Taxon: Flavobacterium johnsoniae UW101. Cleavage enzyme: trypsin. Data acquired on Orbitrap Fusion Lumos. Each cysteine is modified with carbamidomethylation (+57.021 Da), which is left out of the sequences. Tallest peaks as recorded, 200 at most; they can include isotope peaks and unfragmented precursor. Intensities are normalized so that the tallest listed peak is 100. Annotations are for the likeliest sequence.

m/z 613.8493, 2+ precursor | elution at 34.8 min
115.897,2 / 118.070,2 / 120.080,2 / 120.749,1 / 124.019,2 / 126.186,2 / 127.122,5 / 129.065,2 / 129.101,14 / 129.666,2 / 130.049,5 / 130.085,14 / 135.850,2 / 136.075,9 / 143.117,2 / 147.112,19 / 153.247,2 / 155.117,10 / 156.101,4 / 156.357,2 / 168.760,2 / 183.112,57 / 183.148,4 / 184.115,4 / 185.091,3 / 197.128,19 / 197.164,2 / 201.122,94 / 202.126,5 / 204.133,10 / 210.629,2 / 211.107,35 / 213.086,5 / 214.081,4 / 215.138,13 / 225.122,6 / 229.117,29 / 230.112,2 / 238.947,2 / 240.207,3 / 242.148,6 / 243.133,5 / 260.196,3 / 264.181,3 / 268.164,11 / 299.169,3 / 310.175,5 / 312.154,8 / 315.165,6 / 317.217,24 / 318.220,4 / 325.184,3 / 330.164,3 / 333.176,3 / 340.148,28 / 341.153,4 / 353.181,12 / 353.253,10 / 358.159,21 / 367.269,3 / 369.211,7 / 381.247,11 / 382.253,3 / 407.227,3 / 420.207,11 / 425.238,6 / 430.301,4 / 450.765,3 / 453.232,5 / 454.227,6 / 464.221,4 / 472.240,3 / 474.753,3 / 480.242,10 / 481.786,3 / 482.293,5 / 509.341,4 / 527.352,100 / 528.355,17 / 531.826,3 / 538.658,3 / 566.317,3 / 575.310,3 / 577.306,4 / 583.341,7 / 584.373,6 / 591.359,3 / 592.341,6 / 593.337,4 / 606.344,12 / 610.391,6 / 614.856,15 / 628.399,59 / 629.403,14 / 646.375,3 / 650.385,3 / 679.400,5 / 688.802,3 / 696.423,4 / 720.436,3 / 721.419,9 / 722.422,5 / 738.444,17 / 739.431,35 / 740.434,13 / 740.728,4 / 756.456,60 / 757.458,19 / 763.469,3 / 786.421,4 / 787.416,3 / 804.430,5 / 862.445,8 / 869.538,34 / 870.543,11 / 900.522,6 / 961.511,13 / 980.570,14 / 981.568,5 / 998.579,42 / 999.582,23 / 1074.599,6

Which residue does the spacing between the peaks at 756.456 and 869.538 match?
Between the peaks lies a gap of 113.082, matching leucine or isoleucine (L/I), for which the residue mass is 113.084.

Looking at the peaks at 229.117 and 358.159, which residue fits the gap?
They sit 129.042 apart, and that matches glutamate (E) (residue mass 129.043).

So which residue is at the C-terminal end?
Lysine, i.e. K.

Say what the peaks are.
147.112: y1 +K
260.196: y2 +I
317.217: y3 +G
430.301: y4 +L
527.352: y5 +P
264.181: y5++
628.399: y6 +T
756.456: y7 +Q
869.538: y8 +I
998.579: y9 +E
229.117: b2 +EV
358.159: b3 +E
129.101: y1-H2O
130.085: y1-NH3
610.391: y6-H2O
738.444: y7-H2O
739.431: y7-NH3
980.570: y9-H2O
211.107: b2-H2O
340.148: b3-H2O
453.232: b4-H2O
201.122: a2
330.164: a3
215.138: int. EI-CO
225.122: int. EI-H2O
230.112: int. QT
242.148: int. IQ
243.133: int. EI
268.164: int. PLG
369.211: int. TPLG
381.247: int. PLGI
472.240: int. EIQT
202.126: a2 13C
318.220: y3 13C
341.153: b3-H2O 13C
382.253: int. PLGI 13C
528.355: y5 13C
629.403: y6 13C
740.434: y7-NH3 13C
757.458: y7 13C
870.543: y8 13C
981.568: y9-H2O 13C
999.582: y9 13C

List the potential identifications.
EVEIQTPLGIK - 99%

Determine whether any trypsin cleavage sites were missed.
None present.

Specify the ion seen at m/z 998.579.
The peak at m/z 998.579 belongs to y9, i.e. the last 9 residues (EIQTPLGIK), charge 1+.

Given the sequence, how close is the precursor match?
m/z calculated: 613.8532. Resulting error: -6.3 ppm.